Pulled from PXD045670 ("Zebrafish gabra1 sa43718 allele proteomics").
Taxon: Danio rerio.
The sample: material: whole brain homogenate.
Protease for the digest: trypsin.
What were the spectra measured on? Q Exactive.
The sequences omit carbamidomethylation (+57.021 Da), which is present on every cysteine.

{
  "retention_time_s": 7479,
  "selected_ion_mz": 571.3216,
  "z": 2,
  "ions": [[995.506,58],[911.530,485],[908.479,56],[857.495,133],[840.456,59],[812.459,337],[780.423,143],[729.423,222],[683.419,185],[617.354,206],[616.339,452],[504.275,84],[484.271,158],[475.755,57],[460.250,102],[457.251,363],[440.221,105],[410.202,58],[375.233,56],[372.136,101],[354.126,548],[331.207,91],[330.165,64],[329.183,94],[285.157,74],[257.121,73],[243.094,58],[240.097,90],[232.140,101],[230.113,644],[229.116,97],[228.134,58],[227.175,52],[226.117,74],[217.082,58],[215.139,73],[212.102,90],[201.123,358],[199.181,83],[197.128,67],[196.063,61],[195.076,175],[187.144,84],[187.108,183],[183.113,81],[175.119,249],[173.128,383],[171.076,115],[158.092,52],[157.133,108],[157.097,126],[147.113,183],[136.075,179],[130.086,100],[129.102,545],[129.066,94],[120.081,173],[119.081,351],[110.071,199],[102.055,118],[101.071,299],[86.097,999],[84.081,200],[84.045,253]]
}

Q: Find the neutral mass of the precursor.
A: From (m/z − 1.00728) × 2 we get 1140.629 Da.

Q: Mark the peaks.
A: y1 +R 175.119; y2 +G 232.140; y3 +V 331.207; y4 +E 460.250; y6 +GV 616.339; y7 +L 729.423; b2 +GV 157.097; b3 +Q 285.157; y1-NH3 158.092; y8-NH3 840.456; y9-H2O++ 484.271; a2 129.102; Imm-E-H2O 84.045; Imm-L/I 86.097; Imm-Q 101.071; Imm-E 102.055

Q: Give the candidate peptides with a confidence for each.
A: GVQQLGVEVGR
Assignment confidence: very high
Likely interfering peptide: TQVEILPQGR (2+), giving b2 230.113; b3 329.183; y4 457.251; y6 683.419; y7 812.459; y8 911.530